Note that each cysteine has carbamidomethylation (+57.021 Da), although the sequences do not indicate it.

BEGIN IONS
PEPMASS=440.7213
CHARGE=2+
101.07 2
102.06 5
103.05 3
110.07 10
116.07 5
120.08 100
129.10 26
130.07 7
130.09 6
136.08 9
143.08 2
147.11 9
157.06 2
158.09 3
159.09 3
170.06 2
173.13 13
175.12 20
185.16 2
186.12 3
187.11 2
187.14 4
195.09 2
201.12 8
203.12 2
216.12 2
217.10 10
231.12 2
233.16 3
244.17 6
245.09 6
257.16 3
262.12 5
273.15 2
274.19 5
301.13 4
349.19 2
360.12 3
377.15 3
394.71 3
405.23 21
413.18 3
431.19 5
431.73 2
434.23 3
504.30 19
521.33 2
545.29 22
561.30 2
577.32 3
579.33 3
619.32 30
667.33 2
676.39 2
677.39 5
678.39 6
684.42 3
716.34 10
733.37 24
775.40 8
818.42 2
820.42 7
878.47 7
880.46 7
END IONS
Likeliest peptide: FNDVMVR (confidence 0.99)
PTMs: none
Calculated monoisotopic mass: 879.4273 Da
Mass error: +0.9 ppm
Matched intensity: 50%
Protein's organism: Trypanosoma brucei
Measured neutral mass: 879.428 Da
Stretches of unproven order: none
Matched peaks:
  120.08 imm. F
  158.09 y1-17
  175.12 y1
  203.12 VM-28 internal
  231.12 VM internal
  245.09 b2-17
  257.16 y2-17
  262.12 b2
  274.19 y2
  360.12 b3-17
  377.15 b3
  405.23 y3
  504.30 y4
  619.32 y5
  716.34 y6-17
  733.37 y6

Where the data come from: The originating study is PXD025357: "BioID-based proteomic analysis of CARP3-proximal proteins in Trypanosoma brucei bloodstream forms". The sample derives from Trypanosoma brucei. Sample details: material: cells; time: bloodstream form. Protein cleavage by trypsin. Spectra from Q Exactive. Multiply charged fragments may be listed at their singly charged m/z, since the data were charge-deconvoluted.